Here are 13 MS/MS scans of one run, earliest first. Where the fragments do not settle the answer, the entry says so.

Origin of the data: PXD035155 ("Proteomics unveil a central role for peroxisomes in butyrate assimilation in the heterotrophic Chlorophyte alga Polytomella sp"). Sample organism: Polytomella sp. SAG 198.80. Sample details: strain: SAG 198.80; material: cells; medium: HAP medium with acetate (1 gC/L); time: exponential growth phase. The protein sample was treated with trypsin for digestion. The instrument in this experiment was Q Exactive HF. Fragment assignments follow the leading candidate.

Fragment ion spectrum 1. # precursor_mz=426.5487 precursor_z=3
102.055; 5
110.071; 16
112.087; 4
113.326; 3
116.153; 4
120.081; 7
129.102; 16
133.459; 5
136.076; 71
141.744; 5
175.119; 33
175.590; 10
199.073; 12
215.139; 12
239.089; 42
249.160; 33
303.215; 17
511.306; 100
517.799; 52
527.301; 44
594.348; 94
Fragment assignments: -
Top hit: unassigned
Precursor neutral mass: 1276.624 Da

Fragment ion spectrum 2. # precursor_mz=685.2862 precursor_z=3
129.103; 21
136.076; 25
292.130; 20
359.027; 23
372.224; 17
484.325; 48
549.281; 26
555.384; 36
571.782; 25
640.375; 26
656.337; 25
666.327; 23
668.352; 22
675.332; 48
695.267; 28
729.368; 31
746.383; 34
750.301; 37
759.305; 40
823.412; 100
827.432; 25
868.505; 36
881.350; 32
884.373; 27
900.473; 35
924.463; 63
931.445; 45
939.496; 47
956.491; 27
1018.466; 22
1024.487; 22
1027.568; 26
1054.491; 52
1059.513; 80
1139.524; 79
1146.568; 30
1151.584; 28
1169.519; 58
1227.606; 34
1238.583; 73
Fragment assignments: -
Top hit: unidentified
Precursor neutral mass: 2052.837 Da

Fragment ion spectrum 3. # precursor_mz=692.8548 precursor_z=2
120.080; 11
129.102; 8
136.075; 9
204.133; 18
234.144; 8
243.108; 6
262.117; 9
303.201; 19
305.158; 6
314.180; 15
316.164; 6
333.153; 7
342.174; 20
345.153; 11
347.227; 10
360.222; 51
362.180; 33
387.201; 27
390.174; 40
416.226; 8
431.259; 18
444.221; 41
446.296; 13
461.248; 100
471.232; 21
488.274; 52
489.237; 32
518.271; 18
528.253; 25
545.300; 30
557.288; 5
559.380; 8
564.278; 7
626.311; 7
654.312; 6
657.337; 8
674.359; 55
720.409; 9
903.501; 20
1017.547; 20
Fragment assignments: y2 (234.144), y3 (347.227), y4 (446.296), y5 (559.380), y8 (903.501), y9 (1017.547), y1-H2O (129.102), F immonium (120.080), Y immonium (136.075)
Top hit: YGFNSQEIVLSK (90%)
Precursor error: -6.0 ppm | Protein: 20 kDa chaperonin, chloroplastic (PPAR00522_LOCUS6160, A0A7S0UWH3) | Residues: 101-112 | Precursor neutral mass: 1383.695 Da

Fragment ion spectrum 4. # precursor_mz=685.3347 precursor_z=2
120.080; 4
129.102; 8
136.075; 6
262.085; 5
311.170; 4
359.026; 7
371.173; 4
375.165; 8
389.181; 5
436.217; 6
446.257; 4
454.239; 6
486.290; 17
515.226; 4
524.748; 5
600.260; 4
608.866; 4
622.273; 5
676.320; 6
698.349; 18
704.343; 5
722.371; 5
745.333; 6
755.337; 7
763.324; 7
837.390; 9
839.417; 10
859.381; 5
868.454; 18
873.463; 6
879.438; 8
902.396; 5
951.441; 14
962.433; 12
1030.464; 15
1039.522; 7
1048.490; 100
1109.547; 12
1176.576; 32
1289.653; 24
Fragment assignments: -
Top hit: unknown
Precursor neutral mass: 1368.655 Da

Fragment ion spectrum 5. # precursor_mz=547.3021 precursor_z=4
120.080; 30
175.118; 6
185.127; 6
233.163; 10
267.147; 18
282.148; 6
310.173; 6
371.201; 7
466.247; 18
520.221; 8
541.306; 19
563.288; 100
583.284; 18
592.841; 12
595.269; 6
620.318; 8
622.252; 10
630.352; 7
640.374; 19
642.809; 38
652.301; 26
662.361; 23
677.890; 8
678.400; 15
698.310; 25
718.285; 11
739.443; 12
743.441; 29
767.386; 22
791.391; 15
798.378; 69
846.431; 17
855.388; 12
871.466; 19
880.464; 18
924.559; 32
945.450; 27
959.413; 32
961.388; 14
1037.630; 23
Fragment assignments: -
Top hit: unassigned
Precursor neutral mass: 2185.179 Da

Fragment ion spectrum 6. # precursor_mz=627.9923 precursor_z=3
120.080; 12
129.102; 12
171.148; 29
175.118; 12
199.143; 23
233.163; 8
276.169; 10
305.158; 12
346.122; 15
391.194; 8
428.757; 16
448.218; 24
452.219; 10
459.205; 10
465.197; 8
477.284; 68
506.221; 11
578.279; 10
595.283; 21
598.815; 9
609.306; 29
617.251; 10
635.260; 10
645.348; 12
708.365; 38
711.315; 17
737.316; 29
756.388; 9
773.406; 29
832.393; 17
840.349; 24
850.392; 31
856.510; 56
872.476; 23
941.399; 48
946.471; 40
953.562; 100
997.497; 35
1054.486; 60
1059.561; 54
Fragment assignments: y1 (175.118), y5 (645.348), y8 (946.471), y9 (1059.561), y10++ (598.815), y6-H2O (756.388), a2 (233.163), F immonium (120.080)
Top hit: FLDVNPHLTAEELIDR (90%)
Precursor error: -4.3 ppm | Protein: PAP-associated domain-containing protein (PPAR00522_LOCUS11949, A0A7S0V5T9) | Residues: 214-229 | Precursor neutral mass: 1880.955 Da

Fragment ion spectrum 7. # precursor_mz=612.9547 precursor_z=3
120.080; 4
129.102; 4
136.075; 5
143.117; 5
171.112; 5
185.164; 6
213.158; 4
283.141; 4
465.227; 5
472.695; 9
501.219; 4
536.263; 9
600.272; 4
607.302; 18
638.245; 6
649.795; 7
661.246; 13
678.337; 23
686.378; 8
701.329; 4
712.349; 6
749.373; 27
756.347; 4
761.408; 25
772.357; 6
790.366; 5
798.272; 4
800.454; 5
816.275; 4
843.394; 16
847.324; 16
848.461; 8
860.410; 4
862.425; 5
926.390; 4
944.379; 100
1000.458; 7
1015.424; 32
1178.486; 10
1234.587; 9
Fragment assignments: y6 (678.337), y7 (749.373), y16++ (790.366), b8 (772.357), b9 (843.394), y1-H2O (129.102)
Top hit: SIGNATNNAASSAKSNSDK (80%) or other (20%)
Precursor neutral mass: 1835.842 Da

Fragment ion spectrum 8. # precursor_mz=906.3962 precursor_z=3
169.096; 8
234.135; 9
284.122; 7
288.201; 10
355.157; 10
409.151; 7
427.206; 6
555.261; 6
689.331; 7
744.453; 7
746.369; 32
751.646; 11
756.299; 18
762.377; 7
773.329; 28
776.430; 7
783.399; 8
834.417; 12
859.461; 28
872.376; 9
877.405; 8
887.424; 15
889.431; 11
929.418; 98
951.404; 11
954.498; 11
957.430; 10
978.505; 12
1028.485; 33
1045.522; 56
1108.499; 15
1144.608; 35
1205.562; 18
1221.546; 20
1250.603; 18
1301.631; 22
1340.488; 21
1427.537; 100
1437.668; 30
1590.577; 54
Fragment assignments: -
Top hit: unassigned
Precursor neutral mass: 2716.167 Da

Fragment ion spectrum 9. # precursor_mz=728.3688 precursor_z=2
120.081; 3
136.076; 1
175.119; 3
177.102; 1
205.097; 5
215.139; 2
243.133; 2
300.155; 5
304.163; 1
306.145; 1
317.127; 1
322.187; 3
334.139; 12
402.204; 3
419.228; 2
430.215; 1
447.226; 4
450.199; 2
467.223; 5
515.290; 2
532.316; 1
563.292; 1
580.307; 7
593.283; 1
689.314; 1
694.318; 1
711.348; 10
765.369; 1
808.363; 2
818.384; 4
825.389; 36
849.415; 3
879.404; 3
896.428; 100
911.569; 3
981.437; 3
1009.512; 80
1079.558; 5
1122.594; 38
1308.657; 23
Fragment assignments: -
Top hit: unknown
Precursor neutral mass: 1454.723 Da

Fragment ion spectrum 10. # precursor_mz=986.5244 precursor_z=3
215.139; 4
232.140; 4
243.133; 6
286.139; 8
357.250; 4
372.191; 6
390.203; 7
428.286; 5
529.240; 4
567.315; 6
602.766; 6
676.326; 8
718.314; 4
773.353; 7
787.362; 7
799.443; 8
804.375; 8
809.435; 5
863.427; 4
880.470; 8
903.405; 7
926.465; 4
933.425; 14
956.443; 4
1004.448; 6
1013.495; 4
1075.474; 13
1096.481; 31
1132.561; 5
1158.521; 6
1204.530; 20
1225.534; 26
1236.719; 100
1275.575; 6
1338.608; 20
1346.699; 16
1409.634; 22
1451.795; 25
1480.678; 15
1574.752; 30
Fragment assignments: -
Top hit: no reliable match
Precursor neutral mass: 2956.551 Da

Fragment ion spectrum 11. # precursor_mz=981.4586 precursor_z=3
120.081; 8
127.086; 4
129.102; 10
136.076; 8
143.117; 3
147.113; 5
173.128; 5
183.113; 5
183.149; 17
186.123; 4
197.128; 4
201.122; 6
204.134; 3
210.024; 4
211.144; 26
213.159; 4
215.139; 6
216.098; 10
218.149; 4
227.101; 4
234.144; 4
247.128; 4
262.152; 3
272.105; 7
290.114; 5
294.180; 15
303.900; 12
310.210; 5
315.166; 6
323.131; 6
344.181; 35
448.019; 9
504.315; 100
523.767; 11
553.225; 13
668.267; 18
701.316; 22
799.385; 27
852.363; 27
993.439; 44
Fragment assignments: -
Top hit: no confident match
Precursor neutral mass: 2941.354 Da

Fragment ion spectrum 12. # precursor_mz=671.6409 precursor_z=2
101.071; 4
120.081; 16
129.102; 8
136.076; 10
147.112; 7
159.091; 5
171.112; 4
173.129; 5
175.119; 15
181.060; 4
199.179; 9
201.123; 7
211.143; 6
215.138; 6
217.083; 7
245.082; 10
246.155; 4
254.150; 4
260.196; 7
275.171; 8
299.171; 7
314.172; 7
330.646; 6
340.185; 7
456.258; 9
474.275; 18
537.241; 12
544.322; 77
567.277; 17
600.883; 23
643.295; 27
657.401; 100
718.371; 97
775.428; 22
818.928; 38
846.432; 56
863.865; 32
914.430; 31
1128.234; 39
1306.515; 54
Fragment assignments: -
Top hit: unidentified
Precursor neutral mass: 1341.267 Da

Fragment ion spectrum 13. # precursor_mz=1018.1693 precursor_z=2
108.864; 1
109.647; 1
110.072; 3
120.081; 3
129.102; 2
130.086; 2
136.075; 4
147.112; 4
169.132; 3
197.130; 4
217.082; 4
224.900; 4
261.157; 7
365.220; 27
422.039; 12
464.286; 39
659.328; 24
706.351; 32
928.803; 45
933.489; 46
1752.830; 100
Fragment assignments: -
Top hit: not identified
Precursor neutral mass: 2034.324 Da